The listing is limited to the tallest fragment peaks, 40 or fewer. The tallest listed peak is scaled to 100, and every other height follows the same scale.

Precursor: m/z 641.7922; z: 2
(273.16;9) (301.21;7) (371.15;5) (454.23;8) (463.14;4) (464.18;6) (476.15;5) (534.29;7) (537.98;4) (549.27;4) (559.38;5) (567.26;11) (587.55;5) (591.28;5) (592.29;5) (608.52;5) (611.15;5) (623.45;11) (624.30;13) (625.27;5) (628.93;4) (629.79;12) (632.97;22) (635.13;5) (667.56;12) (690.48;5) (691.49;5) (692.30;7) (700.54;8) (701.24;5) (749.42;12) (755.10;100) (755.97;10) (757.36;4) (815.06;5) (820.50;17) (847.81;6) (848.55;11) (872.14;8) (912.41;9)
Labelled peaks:
- b3, 371.15
- y4, 463.14
- b4, 534.29
- prec-H2O^2+, 632.97
- y7, 749.42
- b7, 820.50
- y8, 912.41
Match: LQEYGTQGC(+57.02)QV
Estimated confidence: firm, 99%
Mods: carbamidomethylation on C9
Elemental formula: C53H83N15O20S
Calculated monoisotopic mass: 1281.5660 Da
Precursor mass error: +3.0 ppm
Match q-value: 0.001
Observed mass: 1281.570 Da
Order not shown by the fragments: L1-E3, G5-Q7, G8-V11

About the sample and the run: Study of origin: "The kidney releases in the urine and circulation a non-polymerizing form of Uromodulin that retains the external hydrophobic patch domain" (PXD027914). The origin of the sample is Homo sapiens. Experimental condition: method: Orbitrap Fusion Lumos, chymotrypsin digest, CID. The protease here was chymotrypsin. The spectra were recorded with CID fragmentation. Fragment tolerance: 0.5 m/z.